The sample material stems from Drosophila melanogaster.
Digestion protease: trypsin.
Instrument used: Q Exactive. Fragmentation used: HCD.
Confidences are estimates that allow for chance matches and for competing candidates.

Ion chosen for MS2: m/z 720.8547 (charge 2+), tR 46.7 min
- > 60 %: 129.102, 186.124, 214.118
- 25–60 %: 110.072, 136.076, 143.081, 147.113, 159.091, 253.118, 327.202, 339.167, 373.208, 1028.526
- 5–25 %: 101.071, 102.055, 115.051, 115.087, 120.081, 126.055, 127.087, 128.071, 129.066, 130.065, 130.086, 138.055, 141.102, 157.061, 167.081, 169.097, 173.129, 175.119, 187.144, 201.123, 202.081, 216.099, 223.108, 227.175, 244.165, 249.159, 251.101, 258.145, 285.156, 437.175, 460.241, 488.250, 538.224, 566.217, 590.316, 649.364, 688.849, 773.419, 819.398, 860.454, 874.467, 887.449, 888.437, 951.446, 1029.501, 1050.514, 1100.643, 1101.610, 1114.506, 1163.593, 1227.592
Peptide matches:
1. NVLYSSM(+15.99)GLSPEK | very high
PTMs: oxidation on M7
Elemental formula: C62H101N15O22S
Precursor error: -1.2 ppm
Precursor neutral mass: 1439.695 Da
Residues the ladder does not order: N1-V2, S5-L9, P11-E12
Fragment assignments: 102.055 -> E immonium; 129.102 -> y1-H2O+; 130.086 -> y1-NH3+; 136.076 -> Y immonium; 147.113 -> y1+; 186.124 -> a2+; 214.118 -> b2+; 258.145 -> y2-H2O+; 327.202 -> b3+; 373.208 -> y3+; 460.241 -> y4+; 887.449 -> y9-CH4SO+; 951.446 -> y9+; 1050.514 -> y10-CH4SO+; 1114.506 -> y10+; 1163.593 -> y11-CH4SO+; 1227.592 -> y11+